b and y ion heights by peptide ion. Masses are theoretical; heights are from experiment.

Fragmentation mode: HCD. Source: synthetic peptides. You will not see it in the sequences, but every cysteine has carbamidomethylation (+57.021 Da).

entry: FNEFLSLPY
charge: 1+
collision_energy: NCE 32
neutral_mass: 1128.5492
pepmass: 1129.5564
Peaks
262.119: 3401 (b2)
279.134: 4099 (y2)
391.161: 10000 (b3)
392.218: 600 (y3)
538.230: 2200 (b4)
651.314: 800 (b5)
738.346: 900 (b6)
851.430: 400 (b7)
$$$$

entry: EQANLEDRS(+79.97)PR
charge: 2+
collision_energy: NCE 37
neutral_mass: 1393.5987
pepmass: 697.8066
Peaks
175.119: 2000 (y1)
258.108: 1300 (b2)
272.172: 10000 (y2)
329.146: 400 (b3)
443.188: 400 (b4)
595.271: 900 (y4)
800.342: 500 (b7)
956.443: 400 (b8)
$$$$

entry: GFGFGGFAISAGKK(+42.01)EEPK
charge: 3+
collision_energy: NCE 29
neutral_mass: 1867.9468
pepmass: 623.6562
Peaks
205.097: 3000 (b2)
244.166: 2200 (y2)
262.119: 2600 (b3)
373.208: 300 (y3)
466.208: 300 (b5)
502.251: 200 (y4)
508.275: 600 (y9++)
564.817: 600 (y10++)
600.335: 1200 (y11++)
672.356: 500 (y5)
673.869: 600 (y12++)
702.380: 1899 (y13++)
730.891: 8398 (y14++)
800.451: 200 (y6)
804.425: 2300 (y15++)
832.936: 10000 (y16++)
857.473: 1300 (y7)
928.510: 1100 (y8)
1015.542: 3401 (y9)
1128.626: 1100 (y10)
1199.663: 700 (y11)
$$$$

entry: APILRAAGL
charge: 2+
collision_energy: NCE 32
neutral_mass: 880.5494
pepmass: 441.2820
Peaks
132.102: 800 (y1)
169.097: 2000 (b2)
189.123: 900 (y2)
276.187: 200 (b5++)
282.181: 300 (b3)
311.705: 600 (b6++)
405.763: 5098 (y8++)
487.299: 1899 (y5)
551.366: 300 (b5)
600.383: 10000 (y6)
622.404: 700 (b6)
693.441: 400 (b7)
713.467: 9199 (y7)
750.462: 500 (b8)
810.520: 1899 (y8)
$$$$

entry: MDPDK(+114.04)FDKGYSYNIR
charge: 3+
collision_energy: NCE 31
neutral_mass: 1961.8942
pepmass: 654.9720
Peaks
175.119: 700 (y1)
247.075: 2400 (b2)
288.203: 200 (y2)
402.246: 500 (y3)
500.764: 700 (y8++)
558.278: 300 (y9++)
565.309: 900 (y4)
631.812: 600 (y10++)
652.341: 2700 (y5)
752.881: 2500 (y11++)
810.394: 2100 (y12++)
815.405: 1000 (y6)
858.921: 10000 (y13++)
872.426: 2900 (y7)
916.434: 1700 (y14++)
1000.521: 800 (y8)
1115.548: 600 (y9)
1262.616: 500 (y10)
$$$$

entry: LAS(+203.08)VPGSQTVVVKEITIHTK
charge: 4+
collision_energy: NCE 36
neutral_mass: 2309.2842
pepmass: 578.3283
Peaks
147.113: 500 (y1)
185.128: 4199 (b2)
248.160: 1300 (y2)
385.219: 2300 (y3)
485.290: 200 (y8++)
498.303: 200 (y4)
579.668: 1801 (y16+++)
599.351: 900 (y5)
633.893: 200 (y11++)
684.417: 300 (y12++)
712.435: 600 (y6)
791.962: 300 (y14++)
820.473: 700 (y15++)
841.478: 1500 (y7)
868.999: 10000 (y16++)
969.573: 1500 (y8)
1068.641: 1700 (y9)
1167.710: 2000 (y10)
1266.778: 500 (y11)
1367.826: 700 (y12)
$$$$

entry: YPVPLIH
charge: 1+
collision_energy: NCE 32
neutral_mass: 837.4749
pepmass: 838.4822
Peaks
156.077: 5000 (y1)
261.123: 1700 (b2)
269.161: 2800 (y2)
360.192: 1400 (b3)
457.245: 900 (b4)
479.298: 10000 (y4)
570.329: 1700 (b5)
683.413: 1500 (b6)
$$$$

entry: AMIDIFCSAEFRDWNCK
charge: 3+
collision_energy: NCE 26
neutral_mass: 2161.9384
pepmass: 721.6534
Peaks
203.085: 3201 (b2)
307.143: 300 (y2)
316.169: 500 (b3)
421.186: 200 (y3)
431.196: 1300 (b4)
544.280: 400 (b5)
577.756: 200 (y8++)
607.266: 600 (y4)
613.275: 200 (y9++)
656.791: 600 (y10++)
736.806: 2700 (y11++)
810.340: 7798 (y12++)
866.882: 3899 (y13++)
924.396: 10000 (y14++)
980.938: 7900 (y15++)
1025.462: 200 (y7)
1046.458: 200 (y16++)
1312.574: 200 (y10)
$$$$